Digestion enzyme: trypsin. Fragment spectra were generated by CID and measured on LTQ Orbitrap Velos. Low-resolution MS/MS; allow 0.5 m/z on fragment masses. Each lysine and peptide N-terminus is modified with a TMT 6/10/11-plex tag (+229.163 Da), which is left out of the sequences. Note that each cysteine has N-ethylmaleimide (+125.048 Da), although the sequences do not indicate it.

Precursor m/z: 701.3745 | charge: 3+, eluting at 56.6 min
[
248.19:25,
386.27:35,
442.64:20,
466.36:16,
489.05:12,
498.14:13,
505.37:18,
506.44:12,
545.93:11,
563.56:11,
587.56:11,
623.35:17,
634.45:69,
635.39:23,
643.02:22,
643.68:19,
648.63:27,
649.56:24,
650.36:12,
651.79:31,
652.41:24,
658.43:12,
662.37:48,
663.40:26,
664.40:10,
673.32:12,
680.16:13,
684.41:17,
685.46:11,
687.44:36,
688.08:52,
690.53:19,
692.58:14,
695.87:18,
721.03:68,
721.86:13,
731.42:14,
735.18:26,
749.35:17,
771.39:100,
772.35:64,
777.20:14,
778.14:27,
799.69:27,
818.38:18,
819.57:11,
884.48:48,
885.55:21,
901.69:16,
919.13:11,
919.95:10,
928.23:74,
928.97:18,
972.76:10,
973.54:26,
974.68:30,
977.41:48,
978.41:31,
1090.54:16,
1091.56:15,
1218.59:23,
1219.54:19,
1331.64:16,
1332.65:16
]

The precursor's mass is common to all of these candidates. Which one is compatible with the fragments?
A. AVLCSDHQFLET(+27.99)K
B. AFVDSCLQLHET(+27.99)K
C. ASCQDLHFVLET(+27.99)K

It is B, AFVDSCLQLHET(+27.99)K. b and y ion matches: 5 for A, 19 for B and 7 for C.

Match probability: 90%
Labelled peaks:
771.39	y4
634.45	y3
721.03	y9^2
772.35	y4+i
662.37	b4
884.48	y5
977.41	b6
386.27	y4^2
978.41	b6+i
799.69	b11^2
735.18	b10^2
663.40	b4+i
635.39	y3+i
1218.59	b8
885.55	y5+i
1219.54	b8+i
505.37	y2
749.35	b5
1332.65	b9+i
901.69	y12^2
1331.64	b9
1090.54	b7
731.42	b5-H2O
545.93	b7^2
563.56	y7^2